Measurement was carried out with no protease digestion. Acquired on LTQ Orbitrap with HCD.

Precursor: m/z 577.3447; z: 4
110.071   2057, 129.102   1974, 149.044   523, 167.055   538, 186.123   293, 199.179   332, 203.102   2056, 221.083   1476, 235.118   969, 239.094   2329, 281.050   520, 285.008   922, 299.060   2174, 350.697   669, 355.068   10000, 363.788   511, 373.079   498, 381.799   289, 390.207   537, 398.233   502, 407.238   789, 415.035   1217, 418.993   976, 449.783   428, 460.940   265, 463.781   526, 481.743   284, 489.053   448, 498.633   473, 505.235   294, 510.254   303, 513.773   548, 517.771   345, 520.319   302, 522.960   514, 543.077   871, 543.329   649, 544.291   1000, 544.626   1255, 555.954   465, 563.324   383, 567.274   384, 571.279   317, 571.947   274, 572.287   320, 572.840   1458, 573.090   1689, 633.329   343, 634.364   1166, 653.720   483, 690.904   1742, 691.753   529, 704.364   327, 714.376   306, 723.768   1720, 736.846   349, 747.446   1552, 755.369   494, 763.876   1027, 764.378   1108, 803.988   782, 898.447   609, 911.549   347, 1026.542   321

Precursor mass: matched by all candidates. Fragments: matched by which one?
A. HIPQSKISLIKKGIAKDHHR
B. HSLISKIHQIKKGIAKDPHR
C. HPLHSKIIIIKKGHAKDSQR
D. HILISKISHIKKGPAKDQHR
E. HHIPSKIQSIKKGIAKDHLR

Option: C; peptide: HPLHSKIIIIKKGHAKDSQR. Matches (b and y ions) = 2 for A, 1 for B, 22 for C, 1 for D and 8 for E.

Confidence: 99%
Interpreted peaks: Imm-H at 110.071; b2 at 235.118; b6²⁺ at 350.697; y3 at 390.207; b7-H2O²⁺ at 398.233; b7²⁺ at 407.238; y12³⁺ at 460.940; b8²⁺ at 463.781; y13³⁺ at 498.633; y4 at 505.235; y9²⁺ at 513.773; b9²⁺ at 520.319; y19⁴⁺ at 543.077; y19⁴⁺ isotope at 543.329; PLHSK internal at 563.324; b5 at 572.287; precursor-H2O⁴⁺ at 572.840; precursor-NH3⁴⁺ at 573.090; y5 at 633.329; y11²⁺ at 634.364; y17³⁺ at 653.720; y12²⁺ at 690.904; y6 at 704.364; y19³⁺ at 723.768; y13²⁺ at 747.446; y14²⁺ at 803.988; y8 at 898.447; y16²⁺ at 911.549; y9 at 1026.542